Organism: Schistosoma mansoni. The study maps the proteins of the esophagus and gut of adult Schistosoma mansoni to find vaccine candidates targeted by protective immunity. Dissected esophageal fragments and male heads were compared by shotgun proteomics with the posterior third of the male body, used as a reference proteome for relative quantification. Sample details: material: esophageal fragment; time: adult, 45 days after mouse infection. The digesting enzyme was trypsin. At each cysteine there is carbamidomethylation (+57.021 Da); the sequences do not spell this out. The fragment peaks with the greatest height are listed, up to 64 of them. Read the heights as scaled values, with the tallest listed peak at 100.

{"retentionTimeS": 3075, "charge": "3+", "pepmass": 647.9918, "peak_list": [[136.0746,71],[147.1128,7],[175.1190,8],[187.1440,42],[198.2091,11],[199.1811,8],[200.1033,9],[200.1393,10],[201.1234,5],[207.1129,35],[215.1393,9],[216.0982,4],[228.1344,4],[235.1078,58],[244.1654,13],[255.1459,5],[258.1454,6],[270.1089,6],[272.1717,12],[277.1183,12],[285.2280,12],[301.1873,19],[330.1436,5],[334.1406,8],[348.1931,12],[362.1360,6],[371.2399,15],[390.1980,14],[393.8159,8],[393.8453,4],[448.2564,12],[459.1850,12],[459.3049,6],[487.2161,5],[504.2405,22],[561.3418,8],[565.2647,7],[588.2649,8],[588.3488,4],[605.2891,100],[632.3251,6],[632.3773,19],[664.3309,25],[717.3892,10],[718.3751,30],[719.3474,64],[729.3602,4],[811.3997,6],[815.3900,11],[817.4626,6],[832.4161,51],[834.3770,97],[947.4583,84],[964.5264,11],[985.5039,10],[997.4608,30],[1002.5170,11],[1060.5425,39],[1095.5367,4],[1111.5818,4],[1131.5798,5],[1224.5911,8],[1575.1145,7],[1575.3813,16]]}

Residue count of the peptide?
It has 17 residues.

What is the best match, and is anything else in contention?
GKYSEVFEGLNITNNEK
Confidence: 99%

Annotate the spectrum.
136.07 = immonium Y | 147.11 = y1 | 258.15 = y2-18 | 330.14 = TNN internal | 334.14 = FEG internal | 390.20 = y3 | 459.19 = TNNE internal | 487.22 = y4-17 | 504.24 = y4 | 565.26 = b5 | 588.26 = y5-17 | 605.29 = y5 | 664.33 = b6 | 718.38 = y6 | 811.40 = b7 | 815.39 = y7-17 | 832.42 = y7 | 985.50 = y9-17 | 997.46 = b9 | 1002.52 = y9 | 1224.59 = b11
Likely also present: YALLDSSCIPR/2 at m/z 647.83, with 175.12 = y1 | 235.11 = b2 | 272.17 = y2 | 348.19 = b3 | 719.35 = y6 | 834.38 = y7 | 947.46 = y8 | 1060.54 = y9 | 1131.58 = y10